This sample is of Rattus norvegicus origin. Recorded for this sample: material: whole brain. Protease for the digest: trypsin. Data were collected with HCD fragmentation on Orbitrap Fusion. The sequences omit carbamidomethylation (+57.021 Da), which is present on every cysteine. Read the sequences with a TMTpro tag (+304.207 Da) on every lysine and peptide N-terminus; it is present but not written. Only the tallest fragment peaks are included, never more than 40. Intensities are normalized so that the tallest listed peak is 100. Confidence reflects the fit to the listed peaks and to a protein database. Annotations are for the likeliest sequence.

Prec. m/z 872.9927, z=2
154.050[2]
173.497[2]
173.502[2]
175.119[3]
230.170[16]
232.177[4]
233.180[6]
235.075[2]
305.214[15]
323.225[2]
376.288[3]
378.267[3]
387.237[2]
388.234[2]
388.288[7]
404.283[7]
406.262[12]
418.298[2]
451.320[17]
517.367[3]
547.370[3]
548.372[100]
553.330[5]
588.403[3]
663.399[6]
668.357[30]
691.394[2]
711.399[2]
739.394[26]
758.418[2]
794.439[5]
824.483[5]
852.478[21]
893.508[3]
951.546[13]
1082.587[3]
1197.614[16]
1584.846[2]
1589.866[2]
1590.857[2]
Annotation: 451.320 is y1 +K, 548.372 is y2 +P, 663.399 is y3 +D, 794.439 is y4 +M, 893.508 is y5 +V, 406.262 is b1 +T, 553.330 is b2 +F, 668.357 is b3 +D, 739.394 is b4 +A, 852.478 is b5 +I, 951.546 is b6 +V, 1082.587 is b7 +M, 1197.614 is b8 +D, 378.267 is a1, 711.399 is a4, 824.483 is a5, 305.214 is cleaved tag
First choice: TFDAIVMDPK (99%)
Chemical formula: C67[13C]14H131N13[15N]4O22S
Calculated monoisotopic mass: 1743.9726 Da
Error: -1.0 ppm
Share of listed intensity explained: 77%
Source protein: Protein disulfide-isomerase A4 (Pdia4, P38659)
Position in protein: 532-541
Species: Rattus norvegicus
Observed mass: 1743.971 Da